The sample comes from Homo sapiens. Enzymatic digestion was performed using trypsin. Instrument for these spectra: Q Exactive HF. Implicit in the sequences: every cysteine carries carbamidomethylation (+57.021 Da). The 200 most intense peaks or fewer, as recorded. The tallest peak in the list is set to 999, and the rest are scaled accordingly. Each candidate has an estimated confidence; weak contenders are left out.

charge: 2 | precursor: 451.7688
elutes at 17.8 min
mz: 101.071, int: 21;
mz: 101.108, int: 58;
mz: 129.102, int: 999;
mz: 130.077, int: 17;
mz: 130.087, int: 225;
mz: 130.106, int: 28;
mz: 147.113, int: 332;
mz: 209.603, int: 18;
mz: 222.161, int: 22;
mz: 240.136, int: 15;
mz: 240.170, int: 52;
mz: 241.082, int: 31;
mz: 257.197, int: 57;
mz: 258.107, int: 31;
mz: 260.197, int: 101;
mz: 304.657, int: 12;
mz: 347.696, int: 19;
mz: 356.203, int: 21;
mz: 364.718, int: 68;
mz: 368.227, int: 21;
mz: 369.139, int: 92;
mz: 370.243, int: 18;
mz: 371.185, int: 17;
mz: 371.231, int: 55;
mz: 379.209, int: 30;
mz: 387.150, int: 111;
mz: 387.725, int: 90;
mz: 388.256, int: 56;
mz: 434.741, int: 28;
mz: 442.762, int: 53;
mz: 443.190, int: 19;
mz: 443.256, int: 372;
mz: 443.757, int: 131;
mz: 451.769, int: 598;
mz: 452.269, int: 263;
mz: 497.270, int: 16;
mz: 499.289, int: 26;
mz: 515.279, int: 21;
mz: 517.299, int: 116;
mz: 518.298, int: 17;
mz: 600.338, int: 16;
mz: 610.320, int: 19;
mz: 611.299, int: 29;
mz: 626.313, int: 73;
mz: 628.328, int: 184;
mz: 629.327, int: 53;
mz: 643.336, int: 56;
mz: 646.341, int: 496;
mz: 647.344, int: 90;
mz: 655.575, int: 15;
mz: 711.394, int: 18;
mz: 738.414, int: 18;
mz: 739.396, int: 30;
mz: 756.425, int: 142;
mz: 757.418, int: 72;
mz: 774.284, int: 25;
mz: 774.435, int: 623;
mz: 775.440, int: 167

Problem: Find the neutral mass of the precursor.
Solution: The m/z less the proton mass (1.00728), all multiplied by 2, is 901.523 Da.

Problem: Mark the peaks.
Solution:
y1+ +K 147.113
y2+ +L 260.197
y3+ +Q 388.256
y4+ +E 517.299
y5+ +E 646.341
y6+ +K 774.435
y6++ 387.725
b2+ +KK 257.197
b4+ +EE 515.279
b5+ +Q 643.336
b6+ +L 756.425
y1-H2O+ 129.102
y1-NH3+ 130.087
y3-H2O+ 370.243
y3-NH3+ 371.231
y4-H2O+ 499.289
y5-H2O+ 628.328
y6-NH3++ 379.209
b2-NH3+ 240.170
b3-H2O+ 368.227
b4-H2O+ 497.270
b5-NH3+ 626.313
b6-H2O+ 738.414
b6-NH3+ 739.396
a1+ 101.108
prec-H2O++ 442.762
prec-NH3++ 443.256
prec++ 451.769
int(EQ) 258.107
int(EEQ-H2O) 369.139
int(EEQ) 387.150
Imm-Q 101.071
y1-H2O+ isotope 130.106
prec-NH3++ isotope 443.757
prec++ isotope 452.269
y4+ isotope 518.298
y5-H2O+ isotope 629.327
y5+ isotope 647.344
y6+ isotope 775.440

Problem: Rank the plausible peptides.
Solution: KKEEQLK - 99%

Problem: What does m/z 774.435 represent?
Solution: m/z 774.435: y6+, the last 6 residues (KEEQLK), charge 1+.